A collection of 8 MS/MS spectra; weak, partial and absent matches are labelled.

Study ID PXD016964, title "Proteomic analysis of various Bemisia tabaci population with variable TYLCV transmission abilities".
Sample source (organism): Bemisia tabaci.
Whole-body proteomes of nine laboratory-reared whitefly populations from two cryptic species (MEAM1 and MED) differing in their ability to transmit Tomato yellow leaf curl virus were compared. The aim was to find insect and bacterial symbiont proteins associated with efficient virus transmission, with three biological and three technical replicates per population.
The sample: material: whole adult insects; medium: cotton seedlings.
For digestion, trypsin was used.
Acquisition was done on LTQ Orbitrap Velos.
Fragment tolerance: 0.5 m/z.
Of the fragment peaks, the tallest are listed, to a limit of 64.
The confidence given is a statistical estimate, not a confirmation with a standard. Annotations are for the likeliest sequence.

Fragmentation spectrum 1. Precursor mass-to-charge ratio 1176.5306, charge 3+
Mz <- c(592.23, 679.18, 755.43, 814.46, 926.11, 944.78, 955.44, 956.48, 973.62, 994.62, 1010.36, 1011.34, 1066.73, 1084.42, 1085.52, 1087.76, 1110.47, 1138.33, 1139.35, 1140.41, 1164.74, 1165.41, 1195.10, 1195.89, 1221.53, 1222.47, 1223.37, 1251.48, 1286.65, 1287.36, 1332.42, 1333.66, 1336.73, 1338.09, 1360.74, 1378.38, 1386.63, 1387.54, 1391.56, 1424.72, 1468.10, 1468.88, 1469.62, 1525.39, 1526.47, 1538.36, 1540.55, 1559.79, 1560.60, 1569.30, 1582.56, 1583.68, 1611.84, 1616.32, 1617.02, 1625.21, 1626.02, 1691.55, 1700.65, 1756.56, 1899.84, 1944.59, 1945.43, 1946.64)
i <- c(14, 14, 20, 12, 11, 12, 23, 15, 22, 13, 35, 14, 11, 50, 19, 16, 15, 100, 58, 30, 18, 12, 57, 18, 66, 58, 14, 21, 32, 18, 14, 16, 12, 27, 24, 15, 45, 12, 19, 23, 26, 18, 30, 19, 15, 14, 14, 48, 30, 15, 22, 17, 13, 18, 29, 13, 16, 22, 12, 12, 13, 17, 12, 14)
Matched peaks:
- 1138.33: b9
- 1221.53: y10
- 1222.47: y10 isotope
- 1139.35: b9 isotope
- 1195.10: y21++
- 1084.42: y9
- 1559.79: b27-H2O++
- 1386.63: b24++
- 1010.36: b8
- 1286.65: b22++
- 1469.62: b12
- 1468.10: b25++
- 955.44: y8
- 1424.72: y25++
- 1582.56: b13
- 755.43: y6
- 1525.39: b26++
- 1085.52: y9 isotope
- 1391.56: y12
- 1616.32: b28-H2O++
- 1583.68: b13 isotope
- 1110.47: a9
- 956.48: y8 isotope
- 1011.34: b8 isotope
- 1332.42: y23++
- 592.23: y5
- 679.18: b5
- 1540.55: y13
- 1899.84: b16
- 1625.21: b28++
- 814.46: y14++
- 1756.56: y15
Leading candidate: FRC(+45.99)PEALFQPSFLGMESC(+45.99)GIHETVYNSIMK with an M+1 precursor, probability 99%
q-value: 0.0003; Stretches of unproven order: F1-E5, A6-L7, P10-F12, G14-M15, G19-I20, T23-V24, S27-I28, M29-K30

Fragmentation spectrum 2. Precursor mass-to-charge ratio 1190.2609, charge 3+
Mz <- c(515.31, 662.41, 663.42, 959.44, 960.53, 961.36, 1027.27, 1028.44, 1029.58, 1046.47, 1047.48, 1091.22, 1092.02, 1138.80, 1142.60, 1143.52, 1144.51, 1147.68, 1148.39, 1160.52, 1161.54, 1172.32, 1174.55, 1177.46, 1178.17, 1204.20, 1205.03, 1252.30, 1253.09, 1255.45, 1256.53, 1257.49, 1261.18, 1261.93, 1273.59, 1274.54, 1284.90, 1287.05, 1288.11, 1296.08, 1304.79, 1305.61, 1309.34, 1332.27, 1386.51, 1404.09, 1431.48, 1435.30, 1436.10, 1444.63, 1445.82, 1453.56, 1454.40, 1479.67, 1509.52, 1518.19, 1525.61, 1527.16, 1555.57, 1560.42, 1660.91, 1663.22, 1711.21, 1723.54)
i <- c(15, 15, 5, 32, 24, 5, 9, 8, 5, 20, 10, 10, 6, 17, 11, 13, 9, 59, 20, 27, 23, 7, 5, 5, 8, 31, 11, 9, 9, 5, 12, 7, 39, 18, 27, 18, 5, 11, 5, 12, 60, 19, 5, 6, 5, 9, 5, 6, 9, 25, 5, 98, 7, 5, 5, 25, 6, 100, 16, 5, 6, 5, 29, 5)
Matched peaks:
- 1527.16: b26++
- 1453.56: b25++
- 1304.79: b22++
- 1147.68: b19++
- 1261.18: b21++
- 959.44: y9
- 1204.20: b20++
- 1711.21: b30++
- 1273.59: y12
- 1160.52: y11
- 1444.63: b25-NH3++ or b25-H2O++
- 1518.19: b26-NH3++ or b26-H2O++
- 960.53: y9 isotope
- 1161.54: y11 isotope
- 1046.47: y10
- 1555.57: b27++
- 662.41: y6
- 515.31: y5
- 1143.52: y11-NH3
- 1296.08: b22-NH3++ or b22-H2O++
- 1256.53: y12-NH3
- 1142.60: y11-H2O
- 1047.48: y10 isotope
- 1091.22: b18++
- 1404.09: b24++
- 1144.51: y11-NH3 isotope
- 1027.27: b9
- 1257.49: y12-NH3 isotope
- 1431.48: b12
- 663.42: y6 isotope
- 1174.55: b10
- 1723.54: b14
Leading candidate: HSVNNPYSQFQEEYTLDQIINSPTVFGPLTK with an M+2 precursor, probability 60% or HSVNNPYSQFQEEYTLDQIIN(+0.98)SPTVFGPLTK with an M+1 precursor, probability 20% or HSVNNPYSQFQEEYTLDQ(+0.98)IINSPTVFGPLTK with an M+1 precursor, probability 10%
Protein's organism: Bemisia tabaci

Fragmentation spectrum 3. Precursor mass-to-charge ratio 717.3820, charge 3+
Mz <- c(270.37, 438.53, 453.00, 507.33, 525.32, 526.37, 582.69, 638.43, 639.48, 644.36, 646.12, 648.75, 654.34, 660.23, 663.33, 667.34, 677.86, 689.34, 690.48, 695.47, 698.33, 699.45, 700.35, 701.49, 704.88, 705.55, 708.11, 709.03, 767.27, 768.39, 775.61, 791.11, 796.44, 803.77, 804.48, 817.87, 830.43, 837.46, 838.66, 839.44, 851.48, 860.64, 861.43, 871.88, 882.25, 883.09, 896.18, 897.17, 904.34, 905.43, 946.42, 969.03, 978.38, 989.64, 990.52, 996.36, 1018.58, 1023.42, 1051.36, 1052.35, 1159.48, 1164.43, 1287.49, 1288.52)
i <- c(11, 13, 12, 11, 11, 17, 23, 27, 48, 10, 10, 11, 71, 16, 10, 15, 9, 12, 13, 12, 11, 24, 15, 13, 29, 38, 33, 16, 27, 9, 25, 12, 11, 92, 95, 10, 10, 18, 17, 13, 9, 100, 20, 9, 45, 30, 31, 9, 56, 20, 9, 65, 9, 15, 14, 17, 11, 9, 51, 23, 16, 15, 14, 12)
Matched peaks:
- 860.64: y16++
- 803.77: y15++
- 896.18: y17++
- 775.61: y14++
- 695.47: b8-H2O
- 525.32: b6-H2O
- 1018.58: y20++
- 698.33: y6-NH3
- 796.44: y7-H2O
- 644.36: y12++
- 946.42: y18++
Leading candidate: LGSTAIGIC(+45.99)TSEGVVLAVEKR with an M+1 precursor, probability 90%
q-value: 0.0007; Protein's organism: Bemisia tabaci; Stretches of unproven order: G2-S3, I8-C9, T10-R21

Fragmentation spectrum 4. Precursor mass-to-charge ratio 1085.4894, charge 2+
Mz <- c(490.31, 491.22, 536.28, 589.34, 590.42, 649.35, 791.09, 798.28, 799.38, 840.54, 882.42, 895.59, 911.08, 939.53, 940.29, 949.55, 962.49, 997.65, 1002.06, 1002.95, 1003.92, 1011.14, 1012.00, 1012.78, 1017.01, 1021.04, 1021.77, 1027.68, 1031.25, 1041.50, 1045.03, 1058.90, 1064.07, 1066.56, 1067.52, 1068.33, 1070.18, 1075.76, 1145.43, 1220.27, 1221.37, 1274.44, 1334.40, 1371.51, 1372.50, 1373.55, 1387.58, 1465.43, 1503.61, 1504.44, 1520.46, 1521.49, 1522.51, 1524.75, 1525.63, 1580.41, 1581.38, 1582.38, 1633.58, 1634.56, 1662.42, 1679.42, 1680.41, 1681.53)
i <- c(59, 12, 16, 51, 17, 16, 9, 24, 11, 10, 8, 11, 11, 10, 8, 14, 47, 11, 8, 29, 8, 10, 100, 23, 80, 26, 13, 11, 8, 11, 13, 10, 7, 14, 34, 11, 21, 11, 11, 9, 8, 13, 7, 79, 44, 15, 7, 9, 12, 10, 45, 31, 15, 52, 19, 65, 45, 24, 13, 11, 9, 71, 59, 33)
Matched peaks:
- 1012.00: b17++ or y17-H2O++
- 1371.51: y12
- 1679.42: b14
- 1580.41: b13
- 1680.41: b14 isotope
- 490.31: y4
- 589.34: y5
- 962.49: b16++
- 1520.46: y13
- 1581.38: b13 isotope
- 1372.50: y12 isotope
- 1521.49: y13 isotope
- 1021.04: y17++
- 798.28: b6
- 590.42: y5 isotope
- 649.35: b5
- 536.28: b4
- 949.55: y8
- 1274.44: y11
- 1633.58: y14
- 491.22: y4 isotope
- 1503.61: y13-NH3
- 799.38: b6 isotope
- 1075.76: p-H2O++
- 1634.56: y14 isotope
- 840.54: b14++
- 1504.44: y13-NH3 isotope
- 939.53: y16++
- 1465.43: b12
- 1220.27: b10
- 1221.37: b10 isotope
- 1334.40: b11
Leading candidate: KYEDIC(+45.99)PSTHNMDVPFVK with an M+1 precursor, probability 90%
Protein's organism: Bemisia tabaci; Stretches of unproven order: E3-D4, S8-H10, P15-F16, V17-K18

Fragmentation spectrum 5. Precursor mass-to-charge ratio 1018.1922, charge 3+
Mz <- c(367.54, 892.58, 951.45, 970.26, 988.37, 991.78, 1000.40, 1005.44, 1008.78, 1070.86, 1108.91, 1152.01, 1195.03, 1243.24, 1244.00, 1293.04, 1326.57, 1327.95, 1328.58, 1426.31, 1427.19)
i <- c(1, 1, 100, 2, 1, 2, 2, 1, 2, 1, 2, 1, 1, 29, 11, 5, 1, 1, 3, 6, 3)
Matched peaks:
- 951.45: y28+++
- 1243.24: y24++
- 1426.31: y28++
- 1293.04: y25++
- 1328.58: y26++
Leading candidate: TVPVAVPGVTFLSGGQSEEEASVHLDAINK with an M+1 precursor, probability 30% or TVPVAVPGVTFLSGGQSEEEASVHLDAIN(+0.98)K, probability 30% or none of these, probability 40%

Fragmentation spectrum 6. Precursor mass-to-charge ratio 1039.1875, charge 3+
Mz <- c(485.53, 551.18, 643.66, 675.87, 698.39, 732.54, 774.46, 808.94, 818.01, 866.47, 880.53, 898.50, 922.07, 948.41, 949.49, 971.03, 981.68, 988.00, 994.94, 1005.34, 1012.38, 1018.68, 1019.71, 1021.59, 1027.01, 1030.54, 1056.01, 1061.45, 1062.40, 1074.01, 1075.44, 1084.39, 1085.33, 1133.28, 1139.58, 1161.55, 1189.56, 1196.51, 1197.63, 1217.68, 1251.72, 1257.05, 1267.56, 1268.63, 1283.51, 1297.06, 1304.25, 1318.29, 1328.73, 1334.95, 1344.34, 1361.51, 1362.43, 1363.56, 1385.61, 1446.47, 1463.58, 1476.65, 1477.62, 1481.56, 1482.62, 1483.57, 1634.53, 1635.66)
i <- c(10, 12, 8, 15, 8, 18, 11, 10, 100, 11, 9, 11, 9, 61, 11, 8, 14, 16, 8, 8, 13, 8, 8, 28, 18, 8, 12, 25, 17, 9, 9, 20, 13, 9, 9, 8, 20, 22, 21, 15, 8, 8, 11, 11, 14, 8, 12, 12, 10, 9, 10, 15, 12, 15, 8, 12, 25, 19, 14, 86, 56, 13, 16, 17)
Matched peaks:
- 818.01: y17++
- 1481.56: b14
- 948.41: y9
- 1482.62: b14 isotope
- 1061.45: y10
- 1463.58: b14-H2O
- 1196.51: b11
- 1197.63: b11 isotope
- 1084.39: b22++
- 1189.56: y12
- 1476.65: y15
- 1062.40: y10 isotope
- 1635.66: y17 isotope
- 1634.53: y17
- 1361.51: y14
- 1217.68: b25-H2O++
- 1477.62: y15 isotope
- 1283.51: b26++
- 1362.43: y14 isotope
- 551.18: y5
- 1267.56: b12
- 949.49: y9 isotope
- 774.46: y16++
- 808.94: y17-H2O++
- 1074.01: y22++
- 1075.44: b22-H2O++
Leading candidate: QVTTPEEIAQVATISAN(+0.98)GDGAIGNLISDAMK, probability 85% or none of these, probability 15%
Protein's organism: Bemisia tabaci; Stretches of unproven order: Q1-A9, Q10-V11, T13-I14, G18-D19, G20-A21, G23-I26, S27-K31

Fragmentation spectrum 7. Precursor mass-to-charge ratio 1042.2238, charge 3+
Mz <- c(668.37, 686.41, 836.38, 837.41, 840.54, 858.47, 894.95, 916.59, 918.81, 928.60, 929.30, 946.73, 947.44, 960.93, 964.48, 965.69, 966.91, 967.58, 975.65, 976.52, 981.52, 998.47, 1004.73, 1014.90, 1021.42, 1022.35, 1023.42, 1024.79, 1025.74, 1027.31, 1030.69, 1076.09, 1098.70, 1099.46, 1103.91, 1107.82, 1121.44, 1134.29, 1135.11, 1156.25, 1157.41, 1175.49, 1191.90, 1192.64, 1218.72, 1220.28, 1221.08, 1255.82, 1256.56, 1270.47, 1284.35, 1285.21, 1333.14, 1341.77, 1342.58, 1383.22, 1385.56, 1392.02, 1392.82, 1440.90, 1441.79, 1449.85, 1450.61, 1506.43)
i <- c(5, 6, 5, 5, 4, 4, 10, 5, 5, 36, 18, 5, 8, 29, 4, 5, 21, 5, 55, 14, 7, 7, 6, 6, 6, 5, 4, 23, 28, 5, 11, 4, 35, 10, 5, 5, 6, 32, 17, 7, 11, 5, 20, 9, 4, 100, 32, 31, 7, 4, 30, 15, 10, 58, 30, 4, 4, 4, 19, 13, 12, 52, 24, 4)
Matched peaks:
- 1220.28: y23++
- 1341.77: y26++
- 975.65: y18++
- 1449.85: y28++
- 928.60: y27+++
- 1098.70: y20++
- 1134.29: y21++
- 1255.82: y24++
- 1284.35: y25++
- 1024.79: y19++
- 1191.90: y22++
- 929.30: b10
- 1157.41: b12-H2O
- 894.95: y26+++
- 1333.14: y26-NH3++ or y26-H2O++
- 947.44: y8-NH3 or y17++
- 1021.42: y9
- 686.41: b7
- 1175.49: b12
- 836.38: y7
- 1022.35: y9 isotope
- 1506.43: y29++
- 964.48: y8
- 858.47: b9
Leading candidate: IIDTN(+0.98)GAGDAFVGGYLAQLILGKPYQTSIK, probability 99%
Protein's organism: Bemisia tabaci; Stretches of unproven order: G13-L21, P24-K30

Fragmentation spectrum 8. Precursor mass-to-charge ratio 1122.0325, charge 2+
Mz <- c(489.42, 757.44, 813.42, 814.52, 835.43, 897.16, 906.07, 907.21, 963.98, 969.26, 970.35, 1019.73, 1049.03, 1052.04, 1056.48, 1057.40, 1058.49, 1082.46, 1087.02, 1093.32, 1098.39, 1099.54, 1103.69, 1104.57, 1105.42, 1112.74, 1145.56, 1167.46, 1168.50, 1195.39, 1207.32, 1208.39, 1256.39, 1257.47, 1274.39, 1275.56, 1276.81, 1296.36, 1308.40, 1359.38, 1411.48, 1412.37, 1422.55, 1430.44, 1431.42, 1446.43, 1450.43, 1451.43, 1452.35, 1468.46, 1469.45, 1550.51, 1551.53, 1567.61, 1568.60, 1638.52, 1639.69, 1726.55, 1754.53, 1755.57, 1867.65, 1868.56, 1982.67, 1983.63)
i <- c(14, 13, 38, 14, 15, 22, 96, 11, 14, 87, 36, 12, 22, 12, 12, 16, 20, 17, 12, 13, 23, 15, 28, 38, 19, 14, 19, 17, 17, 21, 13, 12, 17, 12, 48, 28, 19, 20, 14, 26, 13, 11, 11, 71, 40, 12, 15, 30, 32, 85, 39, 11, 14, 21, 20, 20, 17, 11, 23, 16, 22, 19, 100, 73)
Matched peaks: none made
Leading candidate: not identified